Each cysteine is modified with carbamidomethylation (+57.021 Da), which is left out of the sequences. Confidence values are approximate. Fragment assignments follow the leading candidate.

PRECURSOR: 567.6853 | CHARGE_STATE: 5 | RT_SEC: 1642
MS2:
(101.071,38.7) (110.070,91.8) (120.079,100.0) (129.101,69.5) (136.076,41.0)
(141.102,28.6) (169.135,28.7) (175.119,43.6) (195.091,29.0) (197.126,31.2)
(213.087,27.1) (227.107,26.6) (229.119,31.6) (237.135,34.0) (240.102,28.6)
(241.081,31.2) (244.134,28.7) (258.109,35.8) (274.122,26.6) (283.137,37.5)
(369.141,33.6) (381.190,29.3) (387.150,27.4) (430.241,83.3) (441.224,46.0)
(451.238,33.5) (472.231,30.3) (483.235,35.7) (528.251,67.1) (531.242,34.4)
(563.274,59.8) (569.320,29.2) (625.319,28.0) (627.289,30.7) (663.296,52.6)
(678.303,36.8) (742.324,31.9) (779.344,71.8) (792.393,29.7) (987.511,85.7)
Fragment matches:
663.296	y6
987.511	y9
381.190	b3
528.251	b4
129.101	y1-H2O
531.242	y5-NH3
227.107	b2-NH3
369.141	internal EEQ-H2O
387.150	internal EEQ
101.071	imm. Q
110.070	imm. H
120.079	imm. F
Putative IDs:
- KDHFPANVQDPVEEQIPVKDQEGSK - 60%

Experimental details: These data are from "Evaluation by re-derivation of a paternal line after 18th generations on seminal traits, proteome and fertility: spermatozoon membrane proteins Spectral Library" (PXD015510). Species: Oryctolagus cuniculus cuniculus. Sample details: strain: paternal line R; material: spermatozoa. The sample was digested using trypsin. Tandem mass spectra were obtained on TripleTOF 5600.